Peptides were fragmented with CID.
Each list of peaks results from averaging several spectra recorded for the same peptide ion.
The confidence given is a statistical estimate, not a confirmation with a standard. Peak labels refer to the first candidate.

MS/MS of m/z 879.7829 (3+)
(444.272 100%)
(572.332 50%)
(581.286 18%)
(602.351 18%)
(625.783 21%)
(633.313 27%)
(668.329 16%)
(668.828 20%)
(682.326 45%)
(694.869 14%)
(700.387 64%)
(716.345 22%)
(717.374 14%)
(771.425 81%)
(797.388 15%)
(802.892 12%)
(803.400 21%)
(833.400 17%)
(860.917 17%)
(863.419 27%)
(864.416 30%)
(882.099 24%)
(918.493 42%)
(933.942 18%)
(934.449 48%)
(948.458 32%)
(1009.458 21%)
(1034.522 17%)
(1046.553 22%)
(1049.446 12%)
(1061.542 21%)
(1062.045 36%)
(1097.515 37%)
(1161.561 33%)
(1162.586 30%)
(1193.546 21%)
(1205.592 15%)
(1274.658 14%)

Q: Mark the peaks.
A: 444.272 is y4 | 572.332 is y5 +Q | 700.387 is y6 +Q | 771.425 is y7 +A | 918.493 is y8 +F | 1046.553 is y9 +Q | 1161.561 is y10 +D | 581.286 is y10²⁺ | 1274.658 is y11 +I | 802.892 is y14²⁺ +C(cam)GI | 1205.592 is y22²⁺ | 716.345 is b7 | 863.419 is b8 +F | 934.449 is b9 +A | 1193.546 is b11 +VC(cam) | 625.783 is b12²⁺ +G | 682.326 is b13²⁺ +I | 933.942 is b17²⁺ | 1097.515 is b20²⁺ +AQQ | 803.400 is y14²⁺ 13C

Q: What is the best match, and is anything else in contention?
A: KVDTSNAFAVC(cam)GIIDQFAQQPSLK (prob. 99%)

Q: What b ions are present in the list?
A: b7, b8, b9, b11, b12, b13, b17 and b20.

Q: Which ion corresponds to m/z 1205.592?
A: m/z: 1205.592 | Ion: y22²⁺ | Description: the last 22 residues (DTSNAFAVCGIIDQFAQQPSLK), charge 2+

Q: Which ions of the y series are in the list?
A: y4, y5, y6, y7, y8, y9, y10, y11, y14 and y22.

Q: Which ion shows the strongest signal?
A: What appears at m/z 444.272 is y4, namely the last 4 residues (PSLK), charge 1+.